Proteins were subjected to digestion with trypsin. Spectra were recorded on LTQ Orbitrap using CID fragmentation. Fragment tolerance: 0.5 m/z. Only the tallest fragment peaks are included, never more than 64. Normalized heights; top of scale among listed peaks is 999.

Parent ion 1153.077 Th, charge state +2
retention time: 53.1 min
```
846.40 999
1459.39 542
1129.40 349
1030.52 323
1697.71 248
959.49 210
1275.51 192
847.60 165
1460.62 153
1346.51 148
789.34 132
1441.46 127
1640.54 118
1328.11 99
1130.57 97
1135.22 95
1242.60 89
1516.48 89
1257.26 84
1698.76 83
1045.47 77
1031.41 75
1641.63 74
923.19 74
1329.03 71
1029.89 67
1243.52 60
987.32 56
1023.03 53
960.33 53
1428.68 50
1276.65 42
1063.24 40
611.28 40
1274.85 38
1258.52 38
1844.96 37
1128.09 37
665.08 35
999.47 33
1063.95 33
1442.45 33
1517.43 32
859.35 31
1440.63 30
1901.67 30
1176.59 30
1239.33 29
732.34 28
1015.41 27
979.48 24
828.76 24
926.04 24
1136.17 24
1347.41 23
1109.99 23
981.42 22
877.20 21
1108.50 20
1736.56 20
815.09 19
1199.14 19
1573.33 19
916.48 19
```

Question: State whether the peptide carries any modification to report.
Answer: No modifications to list.

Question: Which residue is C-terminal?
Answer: K (lysine).

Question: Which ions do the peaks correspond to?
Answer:
- y10, 846.40
- b13, 1459.39
- y13, 1129.40
- y12, 1030.52
- y18, 1697.71
- y11, 959.49
- b11, 1275.51
- b12, 1346.51
- y9, 789.34
- b13-H2O, 1441.46
- y17, 1640.54
- y13 13C, 1130.57
- y14, 1242.60
- b14, 1516.48
- y18 13C, 1698.76
- b9-H2O, 1045.47
- y12 13C, 1031.41
- y17 13C, 1641.63
- y14 13C, 1243.52
- y20²⁺, 987.32
- y21²⁺, 1023.03
- y11 13C, 960.33
- y15, 1428.68
- b11 13C, 1276.65
- b9, 1063.24
- y19, 1844.96
- b6, 665.08
- b13-H2O 13C, 1442.45
- b14 13C, 1517.43
- b8-H2O, 859.35
- b19, 1901.67
- b10, 1176.59
- y8, 732.34
- b12 13C, 1347.41
- b8, 877.20

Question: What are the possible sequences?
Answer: EMAEFGPDWIVAIGGGSALDAAK, highly likely, 90%